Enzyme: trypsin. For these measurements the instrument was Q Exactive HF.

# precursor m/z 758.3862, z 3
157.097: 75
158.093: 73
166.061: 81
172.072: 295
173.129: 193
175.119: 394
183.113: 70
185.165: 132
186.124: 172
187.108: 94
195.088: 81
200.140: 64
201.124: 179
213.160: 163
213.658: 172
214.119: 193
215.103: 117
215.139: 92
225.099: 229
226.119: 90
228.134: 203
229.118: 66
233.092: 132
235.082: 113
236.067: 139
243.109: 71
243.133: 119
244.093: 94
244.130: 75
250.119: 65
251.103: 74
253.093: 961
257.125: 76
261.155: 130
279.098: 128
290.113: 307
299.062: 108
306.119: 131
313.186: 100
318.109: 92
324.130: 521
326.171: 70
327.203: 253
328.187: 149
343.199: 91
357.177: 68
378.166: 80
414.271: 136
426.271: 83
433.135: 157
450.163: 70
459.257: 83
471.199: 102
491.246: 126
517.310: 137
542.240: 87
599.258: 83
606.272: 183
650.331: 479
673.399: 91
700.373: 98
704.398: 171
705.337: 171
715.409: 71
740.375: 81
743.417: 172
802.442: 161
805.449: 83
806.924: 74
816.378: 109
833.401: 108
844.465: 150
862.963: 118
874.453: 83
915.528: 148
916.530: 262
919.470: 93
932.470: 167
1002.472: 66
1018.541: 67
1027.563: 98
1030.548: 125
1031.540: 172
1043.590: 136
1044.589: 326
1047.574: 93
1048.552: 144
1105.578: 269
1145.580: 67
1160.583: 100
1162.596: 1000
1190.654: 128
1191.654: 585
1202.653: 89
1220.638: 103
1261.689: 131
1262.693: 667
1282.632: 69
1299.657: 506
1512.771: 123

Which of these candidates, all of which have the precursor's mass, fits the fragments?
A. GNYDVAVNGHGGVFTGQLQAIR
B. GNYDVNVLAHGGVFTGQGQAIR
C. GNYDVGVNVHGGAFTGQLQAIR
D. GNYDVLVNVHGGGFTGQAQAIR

Which one? D, GNYDVLVNVHGGGFTGQAQAIR.

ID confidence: very strong, 99%
Annotation: y1 = 175.119; y7 = 743.417; y8 = 844.465; y10 = 1048.552; y11 = 1105.578; y12 = 1162.596; y13 = 1299.657; y13++ = 650.331; y15 = 1512.771; y17++ = 862.963; b2 = 172.072; b4 = 450.163; y1-NH3 = 158.093; y10-H2O = 1030.548; y12-NH3 = 1145.580; b3-NH3 = 318.109; b4-NH3 = 433.135; internal-GQA = 257.125; internal-VNV = 313.186; internal-LVN = 327.203; internal-DVL = 328.187; internal-YDV = 378.166; internal-VLVN = 426.271